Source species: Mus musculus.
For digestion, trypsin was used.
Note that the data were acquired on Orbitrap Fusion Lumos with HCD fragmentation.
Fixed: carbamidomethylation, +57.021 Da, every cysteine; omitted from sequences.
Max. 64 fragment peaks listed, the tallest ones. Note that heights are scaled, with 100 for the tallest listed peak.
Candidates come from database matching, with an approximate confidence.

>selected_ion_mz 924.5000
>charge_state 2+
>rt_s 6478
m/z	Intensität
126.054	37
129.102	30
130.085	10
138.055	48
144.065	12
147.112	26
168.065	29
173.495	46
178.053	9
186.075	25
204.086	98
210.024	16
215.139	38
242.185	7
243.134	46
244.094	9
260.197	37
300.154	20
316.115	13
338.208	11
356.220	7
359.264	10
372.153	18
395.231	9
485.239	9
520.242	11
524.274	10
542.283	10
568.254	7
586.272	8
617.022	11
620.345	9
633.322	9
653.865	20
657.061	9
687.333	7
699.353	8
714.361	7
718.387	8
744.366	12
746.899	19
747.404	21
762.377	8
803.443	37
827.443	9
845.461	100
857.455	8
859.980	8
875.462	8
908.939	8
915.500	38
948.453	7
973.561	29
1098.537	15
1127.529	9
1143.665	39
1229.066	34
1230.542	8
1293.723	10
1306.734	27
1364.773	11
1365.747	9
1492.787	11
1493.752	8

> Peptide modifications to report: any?
No reportable modification.

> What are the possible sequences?
ELLGEYGLKPQCTVIK - firm, 99%

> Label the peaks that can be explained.
147.112: y1
260.197: y2
359.264: y3
620.345: y5
845.461: y7
973.561: y8
1143.665: y10
1306.734: y11
653.865: y11++
718.387: y12++
1492.787: y13
746.899: y13++
803.443: y14++
859.980: y15++
243.134: b2
356.220: b3
542.283: b5
762.377: b7
875.462: b8
129.102: y1-H2O
130.085: y1-NH3
827.443: y7-H2O
338.208: b3-H2O
395.231: b4-H2O
524.274: b5-H2O
687.333: b6-H2O
744.366: b7-H2O
857.455: b8-H2O
215.139: a2
915.500: precursor-H2O++
300.154: internal LGE
699.353: internal PQCTVI
747.404: y13++ iso1

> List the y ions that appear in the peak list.
y1, y2, y3, y5, y7, y8, y10, y11, y12, y13, y14 and y15.

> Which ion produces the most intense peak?
At m/z 845.461 the ion is y7, which denotes the last 7 residues (PQCTVIK), charge 1+.

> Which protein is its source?
Ubiquitin-like protein ISG15 (Isg15, Q64339), residues 133 to 148.